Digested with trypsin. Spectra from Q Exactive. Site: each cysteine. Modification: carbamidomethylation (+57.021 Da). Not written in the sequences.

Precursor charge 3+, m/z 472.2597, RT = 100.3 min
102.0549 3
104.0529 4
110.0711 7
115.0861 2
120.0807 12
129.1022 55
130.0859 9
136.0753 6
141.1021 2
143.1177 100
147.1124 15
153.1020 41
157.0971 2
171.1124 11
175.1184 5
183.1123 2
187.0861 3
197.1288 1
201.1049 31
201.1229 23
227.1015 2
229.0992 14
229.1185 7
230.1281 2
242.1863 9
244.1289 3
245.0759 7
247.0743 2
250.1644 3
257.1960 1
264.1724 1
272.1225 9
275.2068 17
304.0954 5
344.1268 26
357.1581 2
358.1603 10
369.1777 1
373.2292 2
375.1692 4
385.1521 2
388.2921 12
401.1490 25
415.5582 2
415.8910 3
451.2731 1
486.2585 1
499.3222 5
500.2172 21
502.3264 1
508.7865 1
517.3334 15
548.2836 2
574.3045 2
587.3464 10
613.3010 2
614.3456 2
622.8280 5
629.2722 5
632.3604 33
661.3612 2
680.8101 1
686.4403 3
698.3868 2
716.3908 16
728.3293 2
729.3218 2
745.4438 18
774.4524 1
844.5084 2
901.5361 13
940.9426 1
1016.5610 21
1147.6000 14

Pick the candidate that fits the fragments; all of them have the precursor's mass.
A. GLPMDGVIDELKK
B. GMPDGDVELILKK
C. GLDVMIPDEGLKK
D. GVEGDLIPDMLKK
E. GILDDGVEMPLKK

Selected: A, GLPMDGVIDELKK. Matched b and y ion counts: 16 for A, 4 for B, 5 for C, 5 for D and 7 for E.

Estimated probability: 99%
Fragment annotation:
mz,ion
147.1124,y1 +K
275.2068,y2 +K
388.2921,y3 +L
517.3334,y4 +E
632.3604,y5 +D
745.4438,y6 +I
373.2292,y6(2+)
844.5084,y7 +V
901.5361,y8 +G
451.2731,y8(2+)
1016.5610,y9 +D
508.7865,y9(2+)
1147.6000,y10 +M
574.3045,y10(2+)
622.8280,y11(2+) +P
415.5582,y11(3+)
171.1124,b2 +GL
129.1022,y1-18
130.0859,y1-17
257.1960,y2-18
499.3222,y4-18
250.1644,y4-18(2+)
614.3456,y5-18
153.1020,b2-18
143.1177,a2
157.0971,int(GV)
201.1049,int(PM-28)
201.1229,int(ID-28)
229.0992,int(PM)
229.1185,int(ID)
242.1863,int(LK)
245.0759,int(DE)
247.0743,int(MD)
272.1225,int(DGV)
304.0954,int(MDG)
344.1268,int(PMD)
358.1603,int(IDE)
401.1490,int(PMDG)
486.2585,int(DELK)
500.2172,int(PMDGV)
613.3010,int(PMDGVI)
102.0549,imm. E
104.0529,imm. M